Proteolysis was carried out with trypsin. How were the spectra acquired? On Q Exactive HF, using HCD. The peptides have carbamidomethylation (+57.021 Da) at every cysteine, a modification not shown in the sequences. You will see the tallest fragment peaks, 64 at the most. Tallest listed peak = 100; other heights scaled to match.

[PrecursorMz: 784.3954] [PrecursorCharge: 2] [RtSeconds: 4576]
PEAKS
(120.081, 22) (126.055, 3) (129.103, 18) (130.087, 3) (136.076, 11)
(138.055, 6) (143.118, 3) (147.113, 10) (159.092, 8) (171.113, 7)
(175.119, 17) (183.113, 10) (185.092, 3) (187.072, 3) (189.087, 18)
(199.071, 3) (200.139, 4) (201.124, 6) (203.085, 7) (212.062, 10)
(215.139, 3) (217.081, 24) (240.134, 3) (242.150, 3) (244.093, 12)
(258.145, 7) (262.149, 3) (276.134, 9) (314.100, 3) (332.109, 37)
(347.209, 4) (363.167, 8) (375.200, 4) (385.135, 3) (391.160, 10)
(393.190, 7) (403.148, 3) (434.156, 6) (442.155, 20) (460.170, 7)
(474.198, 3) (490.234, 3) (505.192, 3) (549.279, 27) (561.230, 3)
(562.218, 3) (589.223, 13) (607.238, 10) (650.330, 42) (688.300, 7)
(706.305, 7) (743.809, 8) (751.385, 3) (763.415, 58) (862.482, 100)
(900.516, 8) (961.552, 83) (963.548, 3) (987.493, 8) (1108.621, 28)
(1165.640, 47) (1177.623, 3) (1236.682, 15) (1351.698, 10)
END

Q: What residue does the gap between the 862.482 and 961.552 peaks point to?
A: The observed gap, 99.070, agrees with the residue mass of valine (V), 99.068.

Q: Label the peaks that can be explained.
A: 175.119 -> y1, 262.149 -> y2, 393.190 -> y3, 549.279 -> y5, 650.330 -> y6, 763.415 -> y7, 862.482 -> y8, 961.552 -> y9, 1108.621 -> y10, 1165.640 -> y11, 1236.682 -> y12, 1351.698 -> y13, 217.081 -> b2, 332.109 -> b3, 403.148 -> b4, 460.170 -> b5, 607.238 -> b6, 706.305 -> b7, 199.071 -> b2-H2O, 314.100 -> b3-H2O, 385.135 -> b4-H2O, 442.155 -> b5-H2O, 589.223 -> b6-H2O, 688.300 -> b7-H2O, 189.087 -> a2, 187.072 -> DA internal, 215.139 -> IT internal, 240.134 -> TGV-H2O internal, 244.093 -> DAG internal, 258.145 -> TGV internal, 276.134 -> AGF internal, 375.200 -> AGFV internal, 391.160 -> DAGF internal, 120.081 -> Imm-F

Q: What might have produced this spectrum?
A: SEDAGFVVITGVMSR
Certainty: high

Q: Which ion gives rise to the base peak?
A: The signal at m/z 862.482 corresponds to y8, namely the last 8 residues (VITGVMSR), charge 1+.

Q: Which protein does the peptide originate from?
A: Fibroblast growth factor 23 (FGF23, Q9GZV9), residues 77 to 91.